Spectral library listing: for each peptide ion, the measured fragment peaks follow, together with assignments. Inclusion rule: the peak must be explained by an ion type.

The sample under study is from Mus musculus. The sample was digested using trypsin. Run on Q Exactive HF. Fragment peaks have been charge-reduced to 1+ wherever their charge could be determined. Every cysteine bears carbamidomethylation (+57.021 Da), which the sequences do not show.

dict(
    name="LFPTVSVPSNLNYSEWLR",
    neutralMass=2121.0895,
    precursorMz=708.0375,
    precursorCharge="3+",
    mass_to_charge=[157.097, 159.091, 159.113, 167.082, 171.113, 173.128, 175.119, 181.097, 183.113, 185.092, 187.108, 199.108, 200.139, 201.123, 228.134, 233.165, 261.159, 280.165, 281.124, 288.202, 298.176, 299.135, 385.208, 412.219, 474.282, 484.276, 526.262, 530.334, 540.318, 558.329, 603.324, 627.350, 689.323, 689.840, 690.355, 726.418, 744.430, 853.419, 950.437, 967.463, 1063.523, 1080.548, 1177.562, 1194.592, 1264.600, 1281.622, 1360.662, 1361.650, 1378.673, 1564.782],
    y=[24, 90, 14, 16, 74, 34, 138, 181, 35, 57, 19, 146, 63, 37, 75, 435, 128, 219, 128, 82, 99, 151, 115, 76, 260, 253, 172, 13, 51, 17, 306, 37, 35, 328, 999, 72, 52, 769, 214, 980, 44, 174, 16, 119, 67, 151, 13, 364, 652, 29],
    label=["int(PS-28)", "W immonium", "int(VS-28)", "int(PS-18)", "int(PT-28)", "int(TV-28)", "y1", "int(PT-18)", "int(TV-18)", "int(PS)", "int(VS)", "int(PT)", "int(NL-28)", "int(TV)", "int(NL)", "a2", "b2", "int(PTV-18)", "int(PSN-18)", "y2", "int(PTV)", "int(PSN)", "int(PTVS)", "int(PSNL)", "y3", "int(PTVSV)", "int(PSNLN)", "a5", "b5-18", "b5", "y4", "b6-18", "int(PSNLNY)", "y11^2", "y5", "b7-18", "b7", "y6", "y7-17", "y7", "y8-17", "y8", "y9-17", "y9", "y10-17", "y10", "y11-18", "y11-17", "y11", "y13"]
)
P(correct): 99%